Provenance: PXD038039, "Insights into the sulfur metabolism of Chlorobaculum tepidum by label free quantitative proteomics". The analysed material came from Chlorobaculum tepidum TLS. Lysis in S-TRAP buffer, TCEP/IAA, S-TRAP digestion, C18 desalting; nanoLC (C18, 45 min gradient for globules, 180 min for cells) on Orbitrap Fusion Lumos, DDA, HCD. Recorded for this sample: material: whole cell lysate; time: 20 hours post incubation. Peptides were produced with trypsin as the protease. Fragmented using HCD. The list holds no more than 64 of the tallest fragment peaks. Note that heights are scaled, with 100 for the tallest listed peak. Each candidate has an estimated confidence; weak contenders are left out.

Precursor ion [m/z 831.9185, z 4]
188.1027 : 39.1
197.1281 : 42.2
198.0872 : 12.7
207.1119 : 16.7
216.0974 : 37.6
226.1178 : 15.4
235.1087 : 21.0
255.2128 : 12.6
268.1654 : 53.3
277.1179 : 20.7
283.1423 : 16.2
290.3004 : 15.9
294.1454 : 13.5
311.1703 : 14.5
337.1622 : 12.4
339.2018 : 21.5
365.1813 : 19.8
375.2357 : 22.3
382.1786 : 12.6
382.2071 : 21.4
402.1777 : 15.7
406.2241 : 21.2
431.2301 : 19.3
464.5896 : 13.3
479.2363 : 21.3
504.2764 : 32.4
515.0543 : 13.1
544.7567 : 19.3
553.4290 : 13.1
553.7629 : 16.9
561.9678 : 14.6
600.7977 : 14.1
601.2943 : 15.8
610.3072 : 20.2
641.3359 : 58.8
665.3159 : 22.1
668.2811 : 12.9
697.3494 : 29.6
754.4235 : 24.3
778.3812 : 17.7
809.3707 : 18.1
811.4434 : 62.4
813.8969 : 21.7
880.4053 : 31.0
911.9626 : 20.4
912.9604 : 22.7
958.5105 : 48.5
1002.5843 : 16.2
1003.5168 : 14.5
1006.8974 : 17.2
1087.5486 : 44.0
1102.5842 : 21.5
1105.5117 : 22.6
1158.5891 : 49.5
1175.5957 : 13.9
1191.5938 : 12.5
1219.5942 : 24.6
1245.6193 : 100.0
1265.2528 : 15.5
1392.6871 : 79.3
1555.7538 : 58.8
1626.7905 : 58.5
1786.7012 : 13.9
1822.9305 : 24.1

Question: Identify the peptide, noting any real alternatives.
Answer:
1. NTWAAQHAPQLVANPVAYFSAEFGIHESLR, probability 99%

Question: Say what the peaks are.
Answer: y11 at 1245.6193, y12 at 1392.6871, y7 at 811.4434, y5 at 641.3359, y13 at 1555.7538, y14 at 1626.7905, internal PVA at 268.1654, y10 at 1158.5891, y8 at 958.5105, y9 at 1087.5486, internal PV at 197.1281, a2 at 188.1027, b2 at 216.0974, y4 at 504.2764, b8 at 880.4053, y6 at 754.4235, y16 at 1822.9305, b10 at 1105.5117, y3 at 375.2357, y14^2 at 813.8969, internal PQL at 339.2018, internal VANP at 382.2071, y7^2 at 406.2241, internal AY at 235.1087, internal EF at 277.1179, y16^2 at 911.9626, internal PVAY at 431.2301, b7 at 809.3707, y13^2 at 778.3812, internal AY-CO at 207.1119, internal ANP at 283.1423, b11-NH3^2 at 601.2943, b3 at 402.1777, internal PQ at 226.1178, internal NPV at 311.1703, b11-H2O^2 at 600.7977, b2-H2O at 198.0872, internal AYF at 382.1786, internal AQH at 337.1622

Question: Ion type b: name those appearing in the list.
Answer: b2, b3, b7, b8 and b10.

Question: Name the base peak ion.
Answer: Ion y11 is the peak at m/z 1245.6193: the last 11 residues (SAEFGIHESLR), charge 1+.